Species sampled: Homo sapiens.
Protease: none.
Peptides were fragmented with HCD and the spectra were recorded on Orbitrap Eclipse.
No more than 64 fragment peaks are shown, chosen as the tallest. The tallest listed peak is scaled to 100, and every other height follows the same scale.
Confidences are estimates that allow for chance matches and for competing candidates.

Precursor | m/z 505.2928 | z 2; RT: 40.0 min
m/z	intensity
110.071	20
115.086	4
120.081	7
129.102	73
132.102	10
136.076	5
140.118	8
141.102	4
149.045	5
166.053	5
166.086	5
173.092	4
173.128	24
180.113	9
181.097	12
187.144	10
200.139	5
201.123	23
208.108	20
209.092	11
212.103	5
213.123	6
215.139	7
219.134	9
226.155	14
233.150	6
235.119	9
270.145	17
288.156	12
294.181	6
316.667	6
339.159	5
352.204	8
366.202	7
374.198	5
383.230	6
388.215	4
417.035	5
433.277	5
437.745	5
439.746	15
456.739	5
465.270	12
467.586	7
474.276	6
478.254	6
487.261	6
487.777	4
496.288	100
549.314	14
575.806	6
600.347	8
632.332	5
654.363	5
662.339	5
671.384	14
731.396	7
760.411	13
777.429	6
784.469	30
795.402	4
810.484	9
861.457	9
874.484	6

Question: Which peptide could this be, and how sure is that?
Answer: QPLARPNTL, very strong, 99%

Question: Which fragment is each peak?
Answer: y_1 at 132.10 | y_2 at 233.15 | y_5 at 600.35 | y_6 at 671.38 | y_7 at 784.47 | b_8 2+ at 439.75 | y_2-H2O at 215.14 | y_6-NH3 at 654.36 | b_2-H2O at 208.11 | b_2-NH3 at 209.09 | b_5-NH3 at 549.31 | b_7-NH3 at 760.41 | b_8-NH3 at 861.46 | precursor-H2O 2+ at 496.29

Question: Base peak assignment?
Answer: The peak at m/z 496.288 comes from precursor-H2O 2+, that is, the whole peptide after loss of water.